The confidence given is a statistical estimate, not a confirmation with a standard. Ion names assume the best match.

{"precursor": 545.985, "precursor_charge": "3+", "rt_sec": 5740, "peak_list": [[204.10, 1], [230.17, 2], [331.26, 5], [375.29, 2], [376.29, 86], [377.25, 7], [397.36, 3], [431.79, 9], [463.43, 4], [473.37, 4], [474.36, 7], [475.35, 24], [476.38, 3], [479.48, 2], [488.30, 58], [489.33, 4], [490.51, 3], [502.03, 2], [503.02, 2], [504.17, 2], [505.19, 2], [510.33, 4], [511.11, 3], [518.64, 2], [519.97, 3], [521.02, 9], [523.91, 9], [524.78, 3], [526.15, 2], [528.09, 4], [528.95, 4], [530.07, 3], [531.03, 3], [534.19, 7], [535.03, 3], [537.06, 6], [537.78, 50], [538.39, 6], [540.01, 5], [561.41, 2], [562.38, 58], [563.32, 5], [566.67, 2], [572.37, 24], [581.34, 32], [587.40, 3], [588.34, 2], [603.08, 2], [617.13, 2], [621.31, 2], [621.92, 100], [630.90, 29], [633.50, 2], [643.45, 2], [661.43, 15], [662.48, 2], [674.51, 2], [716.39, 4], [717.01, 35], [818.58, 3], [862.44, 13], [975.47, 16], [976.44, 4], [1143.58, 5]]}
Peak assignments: 376.29 = y1; 475.35 = y2; 562.38 = y3; 661.43 = y4; 331.26 = y4 2+; 862.44 = b5; 431.79 = b5 2+; 975.47 = b6; 488.30 = b6 2+; 537.78 = b7 2+; 581.34 = b8 2+; 716.39 = b4-NH3; 1143.58 = b8-H2O; 572.37 = b8-H2O 2+; 621.92 = b9-H2O 2+; 630.90 = b9 2+ or y9-H2O 2+; 377.25 = y1 isotope; 476.38 = y2 isotope; 563.32 = y3 isotope; 662.48 = y4 isotope; 976.44 = b6 isotope
Top candidate: [TMT6plex]-QLDM[Oxidation]ELVSVK[TMT6plex] 0.99
Chemical formula: C66[13C]8H128N14[15N]2O22S
Monoisotopic mass: 1634.9319 Da
Cleavages seen: 5 of 9
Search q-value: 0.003
Observed mass: 1634.933 Da
Order not fixed by the main ion series: Q1-E5

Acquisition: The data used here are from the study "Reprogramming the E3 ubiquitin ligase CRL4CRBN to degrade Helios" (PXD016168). The analysed material came from Homo sapiens. Conditions of this sample: run type: fraction series; strain: Jurkat; material: cells; health: T-cell acute lymphoblastic leukemia cell line; time: 4 hours; tmt channels: vehicle (DMSO) x3, ALV1 1 µM, ALV2 1 µM; fraction: 3. The protease used was trypsin. How were the spectra acquired? On Orbitrap Fusion Lumos, using CID. Fragments were measured at unit resolution, so match them within 0.5 m/z.